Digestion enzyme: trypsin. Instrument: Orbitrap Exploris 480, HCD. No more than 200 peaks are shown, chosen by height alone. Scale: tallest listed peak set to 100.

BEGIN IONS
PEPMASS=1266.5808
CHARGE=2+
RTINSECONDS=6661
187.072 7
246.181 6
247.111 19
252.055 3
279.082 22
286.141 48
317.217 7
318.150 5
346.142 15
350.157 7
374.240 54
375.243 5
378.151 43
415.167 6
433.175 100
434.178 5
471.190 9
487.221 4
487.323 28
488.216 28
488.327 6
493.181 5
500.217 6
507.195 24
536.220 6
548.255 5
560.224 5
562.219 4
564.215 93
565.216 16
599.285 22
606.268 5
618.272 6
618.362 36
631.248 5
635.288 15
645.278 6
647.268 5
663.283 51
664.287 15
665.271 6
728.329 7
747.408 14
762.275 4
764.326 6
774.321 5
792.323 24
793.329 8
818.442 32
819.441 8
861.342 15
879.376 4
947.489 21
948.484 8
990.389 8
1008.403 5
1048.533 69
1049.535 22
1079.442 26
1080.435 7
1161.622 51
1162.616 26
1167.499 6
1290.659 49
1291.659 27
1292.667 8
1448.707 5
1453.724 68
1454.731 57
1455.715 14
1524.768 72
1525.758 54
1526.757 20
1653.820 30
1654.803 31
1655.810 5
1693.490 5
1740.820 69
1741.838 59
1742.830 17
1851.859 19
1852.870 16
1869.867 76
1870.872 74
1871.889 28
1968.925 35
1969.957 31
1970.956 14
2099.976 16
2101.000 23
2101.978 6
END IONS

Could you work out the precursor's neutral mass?
2531.147 Da, from (m/z − 1.00728) × 2.

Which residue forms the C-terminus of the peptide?
Lysine (K).

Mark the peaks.
246.181 is y2 +VK, 317.217 is y3 +A, 374.240 is y4 +G, 487.323 is y5 +L, 618.362 is y6 +M, 747.408 is y7 +E, 818.442 is y8 +A, 947.489 is y9 +E, 1048.533 is y10 +T, 1161.622 is y11 +L, 1290.659 is y12 +E, 1453.724 is y13 +Y, 1524.768 is y14 +A, 1653.820 is y15 +E, 1740.820 is y16 +S, 1869.867 is y17 +E, 1968.925 is y18 +V, 2099.976 is y19 +M, 187.072 is b2 +DA, 286.141 is b3 +V, 433.175 is b4 +M(ox), 564.215 is b5 +M, 663.283 is b6 +V, 792.323 is b7 +E, 879.376 is b8 +S, 1008.403 is b9 +E, 1079.442 is b10 +A, 1851.859 is y17-H2O, 415.167 is b4-H2O, 500.217 is b5-CH4SO, 599.285 is b6-CH4SO, 645.278 is b6-H2O, 728.329 is b7-CH4SO, 774.321 is b7-H2O, 861.342 is b8-H2O, 990.389 is b9-H2O, 536.220 is a5, 635.288 is a6, 764.326 is a7, 247.111 is int. VM(ox), 279.082 is int. M(ox)M, 318.150 is int. AVM(ox), 378.151 is int. VM(ox)M, 507.195 is int. M(ox)MVE, 375.243 is y4 isotope, 434.178 is b4 isotope, 488.327 is y5 isotope, 565.216 is b5 isotope, 664.287 is b6 isotope, 793.329 is b7 isotope, 819.441 is y8 isotope, 1049.535 is y10 isotope, 1162.616 is y11 isotope, 1291.659 is y12 isotope, 1292.667 is y12 2nd isotope, 1454.731 is y13 isotope, 1852.870 is y17-H2O isotope, 1870.872 is y17 isotope, 1871.889 is y17 2nd isotope

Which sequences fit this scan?
DAVM(ox)MVESEAYELTEAEMLGAVK [very high]

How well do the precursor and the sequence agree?
Error in ppm: -0.4 (calculated m/z 1266.5813).

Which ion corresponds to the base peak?
You are looking at b4 at m/z 433.175, which corresponds to the first 4 residues (DAVM), charge 1+.